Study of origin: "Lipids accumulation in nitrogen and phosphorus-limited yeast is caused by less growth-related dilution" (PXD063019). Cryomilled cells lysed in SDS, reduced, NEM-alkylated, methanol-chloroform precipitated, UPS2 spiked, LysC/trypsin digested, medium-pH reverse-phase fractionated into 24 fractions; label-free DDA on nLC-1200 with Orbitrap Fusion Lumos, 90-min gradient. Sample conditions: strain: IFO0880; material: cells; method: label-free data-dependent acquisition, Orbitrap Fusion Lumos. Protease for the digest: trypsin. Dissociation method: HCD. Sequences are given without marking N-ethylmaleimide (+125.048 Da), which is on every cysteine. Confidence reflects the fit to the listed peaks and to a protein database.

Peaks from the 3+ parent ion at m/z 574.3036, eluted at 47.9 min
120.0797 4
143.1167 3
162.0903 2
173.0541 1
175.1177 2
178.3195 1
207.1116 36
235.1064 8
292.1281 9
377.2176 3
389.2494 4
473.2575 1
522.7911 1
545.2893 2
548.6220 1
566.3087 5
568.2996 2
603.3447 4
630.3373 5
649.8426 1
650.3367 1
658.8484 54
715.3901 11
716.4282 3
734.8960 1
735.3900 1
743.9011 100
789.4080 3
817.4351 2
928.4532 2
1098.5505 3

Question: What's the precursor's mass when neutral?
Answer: Neutral mass = 3 × (m/z − 1.00728) = 1719.889 Da.

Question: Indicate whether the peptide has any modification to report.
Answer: The answer is no.

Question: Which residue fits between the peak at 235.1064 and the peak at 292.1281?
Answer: Spacing 57.0217 -> glycine (G), residue mass 57.0215.

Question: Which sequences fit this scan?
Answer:
* SFGIGQSVRPTSDLTR (confident)

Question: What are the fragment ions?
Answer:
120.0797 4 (imm F)
143.1167 3 (n/a)
162.0903 2 (n/a)
173.0541 1 (n/a)
175.1177 2 (y1)
178.3195 1 (n/a)
207.1116 36 (a2)
235.1064 8 (b2)
292.1281 9 (b3)
377.2176 3 (n/a)
389.2494 4 (y3)
473.2575 1 (y8++)
522.7911 1 (y9++)
545.2893 2 (y15+++)
548.6220 1 (n/a)
566.3087 5 (y10++)
568.2996 2 (p-H2O+++)
603.3447 4 (n/a)
630.3373 5 (y11++)
649.8426 1 (y12-H2O++)
650.3367 1 (y12-NH3++)
658.8484 54 (y12++)
715.3901 11 (y13++)
716.4282 3 (n/a)
734.8960 1 (y14-H2O++)
735.3900 1 (y14-NH3++)
743.9011 100 (y14++)
789.4080 3 (y7)
817.4351 2 (y15++)
928.4532 2 (n/a)
1098.5505 3 (n/a)